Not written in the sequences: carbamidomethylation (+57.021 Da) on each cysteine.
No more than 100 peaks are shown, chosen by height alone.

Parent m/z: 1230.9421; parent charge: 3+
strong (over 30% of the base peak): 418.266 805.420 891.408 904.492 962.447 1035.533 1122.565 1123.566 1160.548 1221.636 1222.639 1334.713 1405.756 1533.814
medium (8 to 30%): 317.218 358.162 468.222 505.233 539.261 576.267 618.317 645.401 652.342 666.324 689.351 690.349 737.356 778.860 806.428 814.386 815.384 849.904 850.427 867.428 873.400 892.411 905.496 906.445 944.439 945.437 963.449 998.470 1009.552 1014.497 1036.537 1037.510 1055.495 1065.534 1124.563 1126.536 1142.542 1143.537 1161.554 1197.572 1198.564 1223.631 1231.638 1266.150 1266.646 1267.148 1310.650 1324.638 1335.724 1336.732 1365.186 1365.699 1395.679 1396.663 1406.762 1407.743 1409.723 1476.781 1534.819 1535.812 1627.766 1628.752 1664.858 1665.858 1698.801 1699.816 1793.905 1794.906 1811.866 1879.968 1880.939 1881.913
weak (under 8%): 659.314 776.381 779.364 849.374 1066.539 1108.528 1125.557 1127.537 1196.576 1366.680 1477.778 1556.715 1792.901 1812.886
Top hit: FLDELASDAPTPGGGGAAALSGAMGAALVSMVCNLTIGK
Match confidence: 99%
Modified residues: only the fixed ones
Elemental formula: C158H260N42O53S3
Bonds covered: 25 of 38
Neutral mass: 3689.804 Da
Matched peaks:
y3: 317.218
int. LDE: 358.162
y4: 418.266
b4: 505.233
b5: 618.317
y6: 645.401
b6: 689.351
b6 iso1: 690.349
b7: 776.381
y7: 805.420
y7 iso1: 806.428
b8-H2O: 873.400
b8: 891.408
b8 iso1: 892.411
y8: 904.492
y8 iso1: 905.496
b9-H2O: 944.439
b9-H2O iso1: 945.437
b9: 962.447
b9 iso1: 963.449
y9: 1035.533
y9 iso1: 1036.537
y10: 1122.565
y10 iso1: 1123.566
y10 iso2: 1124.563
y10 iso3: 1125.557
b11-H2O: 1142.542
b11-H2O iso1: 1143.537
b11: 1160.548
b11 iso1: 1161.554
y11: 1221.636
y11 iso1: 1222.639
y28²⁺: 1266.150
y28²⁺ iso1: 1266.646
y28²⁺ iso2: 1267.148
y12: 1334.713
y12 iso1: 1335.724
y12 iso2: 1336.732
y30²⁺: 1365.186
y30²⁺ iso1: 1365.699
y13: 1405.756
y13 iso1: 1406.762
y14: 1476.781
y14 iso1: 1477.778
y15: 1533.814
y15 iso1: 1534.819
y15 iso2: 1535.812
b17: 1556.715
b18: 1627.766
y16: 1664.858
y16 iso1: 1665.858
b19: 1698.801
b19 iso1: 1699.816
y18: 1792.901
y18 iso1: 1793.905
y18 iso2: 1794.906
b20: 1811.866
y19: 1879.968

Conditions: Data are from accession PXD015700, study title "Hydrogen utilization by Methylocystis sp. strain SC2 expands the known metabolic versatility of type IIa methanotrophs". Species sampled: Methylocystis hydrogenophila. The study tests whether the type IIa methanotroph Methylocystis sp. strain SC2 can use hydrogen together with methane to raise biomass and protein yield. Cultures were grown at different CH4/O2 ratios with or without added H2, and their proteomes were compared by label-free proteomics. The sample: strain: SC2; material: cells. Protease for the digest: trypsin. The experiment used Q Exactive as its mass spectrometer.